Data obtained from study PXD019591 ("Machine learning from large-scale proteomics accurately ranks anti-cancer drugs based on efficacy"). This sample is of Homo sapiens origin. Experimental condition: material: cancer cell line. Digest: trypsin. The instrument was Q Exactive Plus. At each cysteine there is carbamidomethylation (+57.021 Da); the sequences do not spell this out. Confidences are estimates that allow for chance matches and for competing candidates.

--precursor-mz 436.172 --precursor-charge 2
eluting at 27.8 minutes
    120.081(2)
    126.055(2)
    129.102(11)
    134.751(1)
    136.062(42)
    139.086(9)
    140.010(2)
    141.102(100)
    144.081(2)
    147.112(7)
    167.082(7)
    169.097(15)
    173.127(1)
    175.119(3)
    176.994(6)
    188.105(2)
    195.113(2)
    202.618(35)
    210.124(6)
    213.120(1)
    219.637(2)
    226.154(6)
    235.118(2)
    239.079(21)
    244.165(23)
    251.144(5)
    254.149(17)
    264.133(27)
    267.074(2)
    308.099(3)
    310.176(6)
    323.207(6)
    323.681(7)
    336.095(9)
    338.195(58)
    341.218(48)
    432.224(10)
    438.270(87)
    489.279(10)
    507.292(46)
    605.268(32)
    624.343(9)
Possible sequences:
* S[Phospho]VS[Phospho]PPPK, probability 99%
Modifications: phosphorylation on S1 and phosphorylation on S3
Matched intensity: 49%
Bond coverage: 5 of 6
Protein's organism: Homo sapiens
Explained peaks: {"129.10": "y1-H2O", "140.01": "a1", "147.11": "y1", "169.10": "b2-H3PO4", "195.11": "int PP", "219.64": "y4++", "226.15": "y2-H2O", "239.08": "a2", "244.17": "y2", "254.15": "y5-H3PO4++", "267.07": "b2", "323.21": "y3-H2O", "336.10": "b3-H3PO4", "341.22": "y3", "438.27": "y4", "507.29": "y5-H3PO4", "605.27": "y5"}